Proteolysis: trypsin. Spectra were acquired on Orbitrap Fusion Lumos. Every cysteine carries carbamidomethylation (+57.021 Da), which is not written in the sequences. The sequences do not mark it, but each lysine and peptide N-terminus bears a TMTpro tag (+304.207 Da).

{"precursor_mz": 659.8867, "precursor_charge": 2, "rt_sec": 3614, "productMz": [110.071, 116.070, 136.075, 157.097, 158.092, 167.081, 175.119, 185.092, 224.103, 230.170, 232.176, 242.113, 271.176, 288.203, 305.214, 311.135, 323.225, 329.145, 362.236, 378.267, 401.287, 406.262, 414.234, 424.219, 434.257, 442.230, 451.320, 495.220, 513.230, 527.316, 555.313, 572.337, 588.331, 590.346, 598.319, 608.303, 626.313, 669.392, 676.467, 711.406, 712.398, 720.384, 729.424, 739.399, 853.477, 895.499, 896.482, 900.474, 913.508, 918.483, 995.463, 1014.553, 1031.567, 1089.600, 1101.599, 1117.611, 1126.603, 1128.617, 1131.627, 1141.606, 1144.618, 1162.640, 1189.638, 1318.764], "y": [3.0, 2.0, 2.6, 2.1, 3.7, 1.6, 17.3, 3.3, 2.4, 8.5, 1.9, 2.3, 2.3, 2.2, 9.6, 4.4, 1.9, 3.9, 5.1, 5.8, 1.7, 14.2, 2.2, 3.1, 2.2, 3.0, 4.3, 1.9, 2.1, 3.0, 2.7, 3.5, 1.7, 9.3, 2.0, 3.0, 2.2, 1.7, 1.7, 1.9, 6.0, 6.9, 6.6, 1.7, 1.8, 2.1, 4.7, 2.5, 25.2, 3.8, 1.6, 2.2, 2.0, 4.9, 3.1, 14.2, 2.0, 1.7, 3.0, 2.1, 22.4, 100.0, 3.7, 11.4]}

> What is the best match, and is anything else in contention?
TPSPSGSLLR
How sure: secure, 99%

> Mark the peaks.
- 158.092: y1-NH3
- 175.119: y1
- 224.103: internal PSG-H2O
- 242.113: internal PSG
- 271.176: y2-NH3
- 288.203: y2
- 305.214: cleaved tag
- 329.145: internal SPSG
- 378.267: a1
- 401.287: y3
- 406.262: b1
- 442.230: internal PSGSL
- 513.230: internal PSPSGS
- 555.313: internal PSGSLL
- 572.337: b3-H2O
- 590.346: b3
- 669.392: b4-H2O
- 712.398: y7-NH3
- 729.424: y7
- 895.499: y9-H2O
- 896.482: y9-NH3
- 900.474: b7-H2O
- 913.508: y9
- 918.483: b7
- 1031.567: b8
- 1318.764: prec

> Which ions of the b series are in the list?
b1, b3, b7 and b8.

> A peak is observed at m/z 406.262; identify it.
The peak at m/z 406.262 comes from b1, that is, the first residue (T), charge 1+.